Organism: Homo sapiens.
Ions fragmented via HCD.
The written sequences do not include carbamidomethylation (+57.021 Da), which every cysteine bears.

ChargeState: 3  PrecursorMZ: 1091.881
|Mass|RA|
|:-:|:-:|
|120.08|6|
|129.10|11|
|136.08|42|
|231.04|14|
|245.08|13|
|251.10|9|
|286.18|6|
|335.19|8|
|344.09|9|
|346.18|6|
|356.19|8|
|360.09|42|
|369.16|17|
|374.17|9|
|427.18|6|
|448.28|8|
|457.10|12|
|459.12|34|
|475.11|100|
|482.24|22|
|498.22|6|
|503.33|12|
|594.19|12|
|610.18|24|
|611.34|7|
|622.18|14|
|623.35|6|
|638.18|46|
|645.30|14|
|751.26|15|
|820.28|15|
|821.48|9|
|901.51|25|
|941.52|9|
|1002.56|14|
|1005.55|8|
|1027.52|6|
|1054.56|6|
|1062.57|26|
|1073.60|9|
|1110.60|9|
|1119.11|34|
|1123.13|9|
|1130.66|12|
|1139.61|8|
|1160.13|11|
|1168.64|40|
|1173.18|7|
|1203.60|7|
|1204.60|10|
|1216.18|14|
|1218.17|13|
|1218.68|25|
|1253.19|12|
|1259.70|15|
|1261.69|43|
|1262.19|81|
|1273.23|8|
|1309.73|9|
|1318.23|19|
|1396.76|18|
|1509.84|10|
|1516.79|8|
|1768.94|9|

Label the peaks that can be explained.
- y1-H2O+, 129.10
- imm. Y, 136.08
- int SVV, 286.18
- int LNQ, 356.19
- y4+, 503.33
- y8+, 901.51
- y16++, 941.52
- y9+, 1002.56
- y17++, 1005.55
- y18++, 1062.57
- y19-NH3++, 1110.60
- y19++, 1119.11
- y10+, 1130.66
- y20-NH3++, 1160.13
- y20++, 1168.64
- y21++, 1218.17
- y21++ isotope, 1218.68
- y22-NH3++, 1253.19
- y11+, 1259.70
- y22++, 1261.69
- y22++ isotope, 1262.19
- y23-NH3++, 1309.73
- y23++, 1318.23
- y12+, 1396.76
- y13+, 1509.84
- y15+, 1768.94

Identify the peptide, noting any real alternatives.
CAEDYLSVVLNQLCVLHEKTPVSDRVTK
Probability correct: 90%
Could also be: none found

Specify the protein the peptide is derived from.
Albumin (ALB, P02768), residues 472 to 499.

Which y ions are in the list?
y4, y8, y9, y10, y11, y12, y13, y15, y16, y17, y18, y19, y20, y21, y22 and y23.

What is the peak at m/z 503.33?
The annotation at m/z 503.33 is y4+, which stands for the last 4 residues (RVTK), charge 1+.